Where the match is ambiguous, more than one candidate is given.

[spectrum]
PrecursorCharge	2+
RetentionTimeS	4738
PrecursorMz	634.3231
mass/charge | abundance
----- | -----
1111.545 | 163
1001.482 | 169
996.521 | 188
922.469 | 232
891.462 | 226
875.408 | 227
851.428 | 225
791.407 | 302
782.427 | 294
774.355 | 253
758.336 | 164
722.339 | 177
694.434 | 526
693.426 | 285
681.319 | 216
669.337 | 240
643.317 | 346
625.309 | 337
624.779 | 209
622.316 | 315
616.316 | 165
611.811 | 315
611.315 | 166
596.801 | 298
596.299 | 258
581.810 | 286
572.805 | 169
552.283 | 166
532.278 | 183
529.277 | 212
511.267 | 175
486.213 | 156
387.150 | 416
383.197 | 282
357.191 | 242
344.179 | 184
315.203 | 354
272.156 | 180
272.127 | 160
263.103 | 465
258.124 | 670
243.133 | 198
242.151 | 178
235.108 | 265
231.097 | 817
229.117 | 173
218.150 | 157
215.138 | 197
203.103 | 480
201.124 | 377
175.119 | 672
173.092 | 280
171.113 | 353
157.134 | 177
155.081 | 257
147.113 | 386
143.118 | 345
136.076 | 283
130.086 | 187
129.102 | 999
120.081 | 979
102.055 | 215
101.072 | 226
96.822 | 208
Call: [Carbamidomethyl]-VDDVINVSGHR (0.80)
Fragment ions: 129.102 = a1, 175.119 = y1, 387.150 = b3, 625.309 = prec-H2O++, 782.427 = y7, 383.197 = y7-NH3++, 669.337 = y6, 996.521 = y9, 1111.545 = y10, 272.127 = b2, 486.213 = b4

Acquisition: Enzyme used for proteolysis: trypsin. Spectra were recorded on Q Exactive using HCD fragmentation.